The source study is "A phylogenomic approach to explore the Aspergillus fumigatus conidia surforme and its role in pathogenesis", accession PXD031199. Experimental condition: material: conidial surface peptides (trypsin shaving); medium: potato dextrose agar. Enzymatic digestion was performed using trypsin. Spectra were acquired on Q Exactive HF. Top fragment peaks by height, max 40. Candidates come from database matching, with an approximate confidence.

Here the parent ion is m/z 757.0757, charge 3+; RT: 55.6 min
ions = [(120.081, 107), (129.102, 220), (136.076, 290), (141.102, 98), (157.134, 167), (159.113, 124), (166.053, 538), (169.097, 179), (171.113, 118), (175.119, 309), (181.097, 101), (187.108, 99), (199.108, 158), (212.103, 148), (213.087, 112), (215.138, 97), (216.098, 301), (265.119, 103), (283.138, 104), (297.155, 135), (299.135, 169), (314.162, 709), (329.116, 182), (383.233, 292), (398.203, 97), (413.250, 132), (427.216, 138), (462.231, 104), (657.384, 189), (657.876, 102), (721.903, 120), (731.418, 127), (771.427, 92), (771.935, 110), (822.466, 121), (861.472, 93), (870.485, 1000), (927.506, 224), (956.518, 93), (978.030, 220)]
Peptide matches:
1. VSQTNPTVELNLLELRTGER 99%
Mods: none | Chemical formula: C96H165N29O34 | Error: -0.9 ppm | Explained intensity: 55% | Backbone bonds with an ion: 11 of 19 | Order not fixed by the main ion series: V1-S2, P6-T7, L10-E14, L15-R16, G18-E19
Assignments: 159.113 [a2], 169.097 [b2-H2O], 171.113 [internal-PT-CO], 175.119 [y1], 181.097 [y3 2+], 187.108 [b2], 199.108 [internal-PT], 212.103 [internal-NP], 216.098 [internal-SQ], 297.155 [b3-H2O], 398.203 [b4-H2O], 427.216 [internal-PTVE], 462.231 [y4], 657.384 [y11 2+], 721.903 [y12 2+], 731.418 [y6], 771.427 [y13 2+], 771.935 [y13 2+ isotope], 861.472 [y15-H2O 2+], 870.485 [y15 2+], 927.506 [y16 2+], 956.518 [y8-NH3], 978.030 [y17 2+]